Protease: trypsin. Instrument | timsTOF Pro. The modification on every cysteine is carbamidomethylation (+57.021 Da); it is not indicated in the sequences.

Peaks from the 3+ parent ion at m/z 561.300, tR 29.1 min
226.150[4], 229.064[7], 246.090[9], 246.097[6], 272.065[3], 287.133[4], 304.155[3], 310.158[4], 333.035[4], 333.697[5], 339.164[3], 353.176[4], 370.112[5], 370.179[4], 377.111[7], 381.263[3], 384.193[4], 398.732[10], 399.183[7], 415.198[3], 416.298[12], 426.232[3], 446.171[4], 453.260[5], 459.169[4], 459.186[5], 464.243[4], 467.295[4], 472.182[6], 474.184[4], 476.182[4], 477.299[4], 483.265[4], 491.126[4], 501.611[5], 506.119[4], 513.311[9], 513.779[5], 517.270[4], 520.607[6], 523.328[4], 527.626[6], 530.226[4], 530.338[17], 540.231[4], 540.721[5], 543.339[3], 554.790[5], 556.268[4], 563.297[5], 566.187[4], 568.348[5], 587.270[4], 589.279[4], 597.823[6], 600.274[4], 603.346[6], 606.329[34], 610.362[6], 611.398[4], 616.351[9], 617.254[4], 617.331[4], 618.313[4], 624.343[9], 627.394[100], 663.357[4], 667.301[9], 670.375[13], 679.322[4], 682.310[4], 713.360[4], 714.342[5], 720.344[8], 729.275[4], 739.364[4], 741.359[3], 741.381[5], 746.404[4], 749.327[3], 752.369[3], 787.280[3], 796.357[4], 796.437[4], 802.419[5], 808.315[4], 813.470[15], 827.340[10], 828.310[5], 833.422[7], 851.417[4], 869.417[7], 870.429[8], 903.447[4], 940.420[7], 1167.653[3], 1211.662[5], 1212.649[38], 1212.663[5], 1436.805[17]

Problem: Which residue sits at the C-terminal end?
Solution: Residue: arginine (R).

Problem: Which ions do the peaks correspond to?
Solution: 416.30 y3 +LKR, 530.34 y4 +N, 627.39 y5 +P, 813.47 y6 +W, 1211.66 y10, 606.33 y10 2+, 670.38 y11 2+ +K, 1436.81 y12 +P, 246.09 b2 +NM, 869.42 b8, 513.31 y4-NH3, 610.36 y5-NH3, 796.44 y6-NH3, 398.73 y6-NH3 2+, 513.78 y8-NH3 2+, 597.82 y10-NH3 2+, 229.06 b2-NH3, 851.42 b8-H2O, 1212.66 y10 13C

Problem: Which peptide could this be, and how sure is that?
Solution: NMPKPATEWPNLKR
Est. probability: 99%

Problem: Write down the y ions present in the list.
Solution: y3, y4, y5, y6, y10, y11 and y12.